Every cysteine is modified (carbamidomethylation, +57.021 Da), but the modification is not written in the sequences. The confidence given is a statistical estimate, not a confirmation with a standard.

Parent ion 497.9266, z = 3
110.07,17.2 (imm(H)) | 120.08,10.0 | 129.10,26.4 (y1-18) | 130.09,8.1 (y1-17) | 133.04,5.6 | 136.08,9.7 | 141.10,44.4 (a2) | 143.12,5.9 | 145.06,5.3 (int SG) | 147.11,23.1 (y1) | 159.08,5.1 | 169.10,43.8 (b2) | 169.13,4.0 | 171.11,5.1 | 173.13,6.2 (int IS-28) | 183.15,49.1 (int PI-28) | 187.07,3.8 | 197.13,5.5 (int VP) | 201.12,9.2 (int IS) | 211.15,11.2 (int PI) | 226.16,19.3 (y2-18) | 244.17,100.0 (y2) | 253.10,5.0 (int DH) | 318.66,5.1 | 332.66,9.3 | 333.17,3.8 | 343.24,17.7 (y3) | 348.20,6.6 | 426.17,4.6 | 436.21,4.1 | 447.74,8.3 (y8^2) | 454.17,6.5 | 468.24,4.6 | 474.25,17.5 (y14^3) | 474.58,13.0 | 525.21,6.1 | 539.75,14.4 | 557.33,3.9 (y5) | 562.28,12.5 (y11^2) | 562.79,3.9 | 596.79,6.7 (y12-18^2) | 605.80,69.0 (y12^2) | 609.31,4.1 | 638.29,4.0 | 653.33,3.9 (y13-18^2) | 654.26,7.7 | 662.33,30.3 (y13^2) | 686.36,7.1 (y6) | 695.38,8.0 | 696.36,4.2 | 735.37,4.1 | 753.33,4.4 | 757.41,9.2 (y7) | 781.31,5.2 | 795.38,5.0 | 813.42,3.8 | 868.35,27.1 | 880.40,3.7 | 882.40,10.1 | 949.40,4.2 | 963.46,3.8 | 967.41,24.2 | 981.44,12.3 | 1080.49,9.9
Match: APISGGDHAEVDVPK (99%)
Mods: none
Error: +14.4 ppm
Bonds covered: 11 of 14
Species: Homo sapiens
Observed mass: 1490.758 Da
Specificity: one end was not made by the enzyme

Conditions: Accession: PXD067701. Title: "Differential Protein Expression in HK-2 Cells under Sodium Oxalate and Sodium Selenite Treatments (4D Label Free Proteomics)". Sample from Homo sapiens. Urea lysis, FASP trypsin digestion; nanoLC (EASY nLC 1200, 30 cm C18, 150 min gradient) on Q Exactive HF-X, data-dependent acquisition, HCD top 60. Sample conditions: strain: HK-2; material: cells; treatment: sodium oxalate. Proteins were cut into peptides with trypsin. Fragmentation was done with HCD.